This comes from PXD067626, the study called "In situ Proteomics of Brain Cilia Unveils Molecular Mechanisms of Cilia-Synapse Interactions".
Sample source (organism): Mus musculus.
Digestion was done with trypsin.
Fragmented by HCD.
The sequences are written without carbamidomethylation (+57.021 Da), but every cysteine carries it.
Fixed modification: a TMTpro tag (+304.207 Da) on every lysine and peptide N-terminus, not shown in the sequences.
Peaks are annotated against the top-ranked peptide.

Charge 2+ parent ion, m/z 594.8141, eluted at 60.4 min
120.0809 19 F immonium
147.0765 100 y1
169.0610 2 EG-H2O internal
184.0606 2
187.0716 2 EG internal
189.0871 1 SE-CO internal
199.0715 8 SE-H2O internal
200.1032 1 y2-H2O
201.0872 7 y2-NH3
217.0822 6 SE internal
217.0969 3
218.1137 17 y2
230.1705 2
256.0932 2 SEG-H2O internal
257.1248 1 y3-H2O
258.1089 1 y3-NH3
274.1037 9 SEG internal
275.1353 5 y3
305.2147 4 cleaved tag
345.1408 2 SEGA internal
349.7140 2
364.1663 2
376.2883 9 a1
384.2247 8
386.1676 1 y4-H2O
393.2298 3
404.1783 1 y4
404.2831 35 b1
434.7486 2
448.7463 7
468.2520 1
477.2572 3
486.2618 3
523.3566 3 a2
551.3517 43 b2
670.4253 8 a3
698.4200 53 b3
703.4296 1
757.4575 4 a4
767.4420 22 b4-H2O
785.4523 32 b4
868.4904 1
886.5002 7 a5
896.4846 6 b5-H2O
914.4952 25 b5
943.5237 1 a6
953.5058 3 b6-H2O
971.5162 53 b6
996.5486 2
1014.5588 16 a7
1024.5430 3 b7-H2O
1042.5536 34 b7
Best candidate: VFFSEGAQ
Probability correct: 0.99
Mods: only the fixed ones
Formula: C49[13C]7H82N10[15N]2O16
Theoretical neutral mass: 1187.6147 Da
Error: -0.9 ppm
Protein match: Methylcrotonoyl-CoA carboxylase subunit alpha, mitochondrial (Mccc1, Q99MR8)
Residues: 693-700
Precursor neutral mass: 1187.614 Da
Stretches of unproven order: none